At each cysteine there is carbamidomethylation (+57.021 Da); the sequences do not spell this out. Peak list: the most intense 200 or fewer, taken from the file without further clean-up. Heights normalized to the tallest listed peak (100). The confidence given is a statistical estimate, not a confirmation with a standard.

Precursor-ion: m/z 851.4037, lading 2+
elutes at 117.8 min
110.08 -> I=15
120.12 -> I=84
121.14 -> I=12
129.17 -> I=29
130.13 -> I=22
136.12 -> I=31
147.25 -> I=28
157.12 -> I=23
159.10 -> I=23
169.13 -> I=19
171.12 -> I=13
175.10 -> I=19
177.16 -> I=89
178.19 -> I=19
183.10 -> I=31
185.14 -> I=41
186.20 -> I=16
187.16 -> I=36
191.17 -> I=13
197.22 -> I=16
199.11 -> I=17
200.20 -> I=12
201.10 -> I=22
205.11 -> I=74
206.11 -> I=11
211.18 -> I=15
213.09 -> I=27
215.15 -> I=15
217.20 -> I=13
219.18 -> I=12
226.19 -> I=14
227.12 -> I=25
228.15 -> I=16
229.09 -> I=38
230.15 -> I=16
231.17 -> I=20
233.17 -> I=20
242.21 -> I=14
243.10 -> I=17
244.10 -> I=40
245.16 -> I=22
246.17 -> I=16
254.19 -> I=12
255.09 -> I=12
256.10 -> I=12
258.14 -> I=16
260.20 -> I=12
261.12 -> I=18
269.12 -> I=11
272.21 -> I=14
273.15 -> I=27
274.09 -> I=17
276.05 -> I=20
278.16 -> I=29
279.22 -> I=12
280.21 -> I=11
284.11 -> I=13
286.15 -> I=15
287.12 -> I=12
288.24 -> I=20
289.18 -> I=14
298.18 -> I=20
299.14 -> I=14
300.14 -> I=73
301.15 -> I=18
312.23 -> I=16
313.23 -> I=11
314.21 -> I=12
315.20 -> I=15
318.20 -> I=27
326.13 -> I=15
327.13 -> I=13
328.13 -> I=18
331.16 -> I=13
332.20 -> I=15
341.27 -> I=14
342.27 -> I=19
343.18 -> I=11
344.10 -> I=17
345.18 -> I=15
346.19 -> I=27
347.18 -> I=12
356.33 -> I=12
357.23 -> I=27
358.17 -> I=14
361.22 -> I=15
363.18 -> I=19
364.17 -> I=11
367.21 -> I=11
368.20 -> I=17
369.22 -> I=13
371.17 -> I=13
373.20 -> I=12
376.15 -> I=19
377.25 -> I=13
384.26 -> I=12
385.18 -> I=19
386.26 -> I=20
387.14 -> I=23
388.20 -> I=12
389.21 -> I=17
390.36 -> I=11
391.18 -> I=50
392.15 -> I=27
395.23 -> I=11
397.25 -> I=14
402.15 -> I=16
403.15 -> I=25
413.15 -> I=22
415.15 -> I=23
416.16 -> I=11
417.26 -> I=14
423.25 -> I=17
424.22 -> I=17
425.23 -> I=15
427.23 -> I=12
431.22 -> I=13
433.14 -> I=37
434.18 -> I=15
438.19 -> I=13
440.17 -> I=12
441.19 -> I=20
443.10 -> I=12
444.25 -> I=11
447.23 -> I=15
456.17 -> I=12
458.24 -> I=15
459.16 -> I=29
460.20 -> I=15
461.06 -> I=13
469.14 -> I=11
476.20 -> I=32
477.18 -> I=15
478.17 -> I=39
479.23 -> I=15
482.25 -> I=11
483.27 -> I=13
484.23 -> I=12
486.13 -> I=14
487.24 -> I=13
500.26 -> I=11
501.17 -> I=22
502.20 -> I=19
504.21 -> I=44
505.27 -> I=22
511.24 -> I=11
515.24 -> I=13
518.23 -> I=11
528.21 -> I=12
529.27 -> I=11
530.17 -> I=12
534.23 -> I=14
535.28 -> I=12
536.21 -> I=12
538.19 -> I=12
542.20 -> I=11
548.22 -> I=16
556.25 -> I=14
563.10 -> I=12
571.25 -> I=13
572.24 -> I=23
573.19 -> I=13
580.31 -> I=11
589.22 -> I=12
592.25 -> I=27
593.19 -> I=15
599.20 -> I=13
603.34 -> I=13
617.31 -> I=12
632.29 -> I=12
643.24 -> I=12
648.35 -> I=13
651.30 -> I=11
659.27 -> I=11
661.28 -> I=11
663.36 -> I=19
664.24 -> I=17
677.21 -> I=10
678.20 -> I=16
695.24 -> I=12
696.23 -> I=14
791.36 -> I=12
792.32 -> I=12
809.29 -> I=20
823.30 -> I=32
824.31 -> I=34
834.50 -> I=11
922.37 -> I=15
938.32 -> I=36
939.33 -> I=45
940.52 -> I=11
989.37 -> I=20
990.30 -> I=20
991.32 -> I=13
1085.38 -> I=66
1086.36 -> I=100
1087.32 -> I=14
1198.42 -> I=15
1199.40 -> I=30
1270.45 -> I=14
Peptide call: GFLDAIFDCANSLMK [very high, 99%]
PTMs: only the fixed ones | Formula: C75H116N18O23S2 | Explained intensity: 22% | Bonds covered: 12 of 14 | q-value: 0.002 | Source protein: Uncharacterized protein (SPN3US_0055, G5DEE8) | Location: 225-239 | Neutral mass: 1700.793 Da
Peak annotations: {"120.12": "immonium F", "177.16": "a2", "205.11": "b2", "278.16": "y2", "300.14": "b3-18", "318.20": "b3", "373.20": "y3-18", "391.18": "y3", "415.15": "b4-18", "433.14": "b4", "434.18": "b4+i", "476.20": "a5", "478.17": "y4", "479.23": "y4+i", "486.13": "b5-18", "504.21": "b5", "592.25": "y5", "617.31": "b6", "663.36": "y6", "823.30": "y7", "938.32": "y8", "1085.38": "y9", "1198.42": "y10"}

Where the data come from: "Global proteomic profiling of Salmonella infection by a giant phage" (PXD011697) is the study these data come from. Source organism: Salmonella phage SPN3US. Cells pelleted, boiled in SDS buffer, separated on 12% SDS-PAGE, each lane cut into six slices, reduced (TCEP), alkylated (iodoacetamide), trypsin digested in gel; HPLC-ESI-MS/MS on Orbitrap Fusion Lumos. Sample conditions: material: cells; medium: M9CA medium with glucose. Proteolysis: trypsin. Note that the instrument was Orbitrap Fusion Lumos. Fragment masses are of low resolution, good to about 0.5 m/z.